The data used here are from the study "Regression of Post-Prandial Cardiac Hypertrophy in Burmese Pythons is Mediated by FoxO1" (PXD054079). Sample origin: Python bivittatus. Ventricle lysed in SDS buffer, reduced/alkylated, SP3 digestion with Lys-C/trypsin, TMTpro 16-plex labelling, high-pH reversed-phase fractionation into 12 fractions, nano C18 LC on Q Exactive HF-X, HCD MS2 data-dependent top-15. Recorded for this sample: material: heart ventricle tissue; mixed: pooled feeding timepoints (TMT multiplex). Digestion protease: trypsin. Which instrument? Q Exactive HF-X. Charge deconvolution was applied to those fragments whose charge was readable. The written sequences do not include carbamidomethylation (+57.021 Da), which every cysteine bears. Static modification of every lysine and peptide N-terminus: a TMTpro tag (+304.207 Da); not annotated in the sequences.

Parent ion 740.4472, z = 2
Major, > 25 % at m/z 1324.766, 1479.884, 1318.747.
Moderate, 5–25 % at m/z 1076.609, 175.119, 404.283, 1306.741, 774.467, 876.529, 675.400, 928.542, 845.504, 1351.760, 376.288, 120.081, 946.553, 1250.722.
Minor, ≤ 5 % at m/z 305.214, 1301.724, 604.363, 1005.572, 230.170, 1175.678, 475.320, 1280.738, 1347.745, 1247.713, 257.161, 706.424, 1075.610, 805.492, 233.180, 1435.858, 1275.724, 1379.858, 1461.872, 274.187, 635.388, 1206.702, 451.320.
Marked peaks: 1479.884 = precursor; 1076.609 = y10; 175.119 = y1; 404.283 = b1; 774.467 = b5; 876.529 = y8; 675.400 = b4; 928.542 = b7-H2O; 845.504 = b6; 376.288 = a1; 120.081 = immonium F; 946.553 = b7; 305.214 = cleaved tag; 604.363 = b3; 1005.572 = y9; 475.320 = b2; 257.161 = y2-NH3; 706.424 = y6; 1075.610 = b8-H2O; 805.492 = y7; 274.187 = y2; 635.388 = y5; 1206.702 = b9
Candidate: VAEAVATFLVR
Posterior probability: 0.99
Mods: only the fixed ones
Chemical formula: C62[13C]7H115N15[15N]2O18
Mass error: +1.1 ppm
Intensity explained: 53%
Cleavages seen: 9 of 10
From protein: Protein phosphatase methylesterase 1 (PPME1, A0A9F2WB33)
Taxon: Python bivittatus
Residues whose order the peaks leave open: F8-L9